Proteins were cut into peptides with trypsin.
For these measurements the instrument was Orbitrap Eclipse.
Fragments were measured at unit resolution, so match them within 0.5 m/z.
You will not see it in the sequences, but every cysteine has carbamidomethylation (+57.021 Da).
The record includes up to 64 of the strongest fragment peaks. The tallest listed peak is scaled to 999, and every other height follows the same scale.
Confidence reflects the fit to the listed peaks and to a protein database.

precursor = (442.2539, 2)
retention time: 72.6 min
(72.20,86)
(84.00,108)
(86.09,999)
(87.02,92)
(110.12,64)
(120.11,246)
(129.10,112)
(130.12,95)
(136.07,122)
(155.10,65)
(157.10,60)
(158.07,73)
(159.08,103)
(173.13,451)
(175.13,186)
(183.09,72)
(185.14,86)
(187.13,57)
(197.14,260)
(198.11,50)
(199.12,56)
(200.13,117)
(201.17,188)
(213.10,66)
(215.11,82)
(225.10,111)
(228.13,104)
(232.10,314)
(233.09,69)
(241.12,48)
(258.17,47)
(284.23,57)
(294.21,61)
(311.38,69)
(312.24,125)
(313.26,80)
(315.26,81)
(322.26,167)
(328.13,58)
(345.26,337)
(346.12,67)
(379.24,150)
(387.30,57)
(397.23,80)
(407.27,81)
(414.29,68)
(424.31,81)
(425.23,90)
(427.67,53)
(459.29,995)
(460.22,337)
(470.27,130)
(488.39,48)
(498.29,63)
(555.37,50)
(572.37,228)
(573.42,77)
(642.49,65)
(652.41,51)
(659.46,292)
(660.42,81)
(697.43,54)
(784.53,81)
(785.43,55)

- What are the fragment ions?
  175.13 = y1 +R; 232.10 = y2 +G; 345.26 = y3 +L; 459.29 = y4 +N; 572.37 = y5 +L; 659.46 = y6 +S; 225.10 = b2 +[Gln->pyro-Glu]-QL; 312.24 = b3 +S; 425.23 = b4 +L; 652.41 = b6 +NL; 157.10 = y1-H2O; 158.07 = y1-NH3; 215.11 = y2-NH3; 328.13 = y3-NH3; 555.37 = y5-NH3; 294.21 = b3-H2O; 407.27 = b4-H2O; 84.00 = a1; 197.14 = a2; 284.23 = a3; 397.23 = a4; 86.09 = imm. L/I; 460.22 = y4 isotope; 573.42 = y5 isotope; 660.42 = y6 isotope

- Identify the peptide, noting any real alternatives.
  [Gln->pyro-Glu]-QLSLNLGR
P(correct): 0.99
Other possibilities: -